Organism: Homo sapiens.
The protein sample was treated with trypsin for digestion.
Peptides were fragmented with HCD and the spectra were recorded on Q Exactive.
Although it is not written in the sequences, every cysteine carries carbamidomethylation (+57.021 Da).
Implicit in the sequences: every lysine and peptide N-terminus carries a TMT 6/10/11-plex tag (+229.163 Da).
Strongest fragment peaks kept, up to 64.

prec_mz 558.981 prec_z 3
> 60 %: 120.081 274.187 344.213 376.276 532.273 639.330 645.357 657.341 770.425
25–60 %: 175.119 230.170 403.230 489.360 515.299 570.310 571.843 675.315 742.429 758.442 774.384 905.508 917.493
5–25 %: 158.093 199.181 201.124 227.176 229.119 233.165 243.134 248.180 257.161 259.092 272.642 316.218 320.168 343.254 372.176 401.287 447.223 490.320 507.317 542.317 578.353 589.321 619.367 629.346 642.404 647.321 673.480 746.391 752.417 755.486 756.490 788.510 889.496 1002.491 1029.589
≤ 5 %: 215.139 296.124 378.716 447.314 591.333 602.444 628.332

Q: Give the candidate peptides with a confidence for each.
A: {"NPESLFLLEEVR": 0.99}

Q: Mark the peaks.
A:
175.119	y1
274.187	y2
403.230	y3
532.273	y4
645.357	y5
758.442	y6
905.508	y7
344.213	b1
570.310	b3
657.341	b4
770.425	b5
917.493	b6
158.093	y1-NH3
257.161	y2-NH3
628.332	y5-NH3
639.330	b4-H2O
752.417	b5-H2O
316.218	a1
542.317	a3
629.346	a4
742.429	a5
889.496	a6
199.181	int LL-CO
201.124	int SL
215.139	int LE-CO
227.176	int LL
229.119	int EV
243.134	int LE
259.092	int EE
372.176	int LEE
120.081	F immonium
230.170	tag ion

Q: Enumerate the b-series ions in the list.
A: b1, b3, b4, b5 and b6.

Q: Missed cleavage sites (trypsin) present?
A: The peptide contains none.

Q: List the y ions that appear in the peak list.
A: y1, y2, y3, y4, y5, y6 and y7.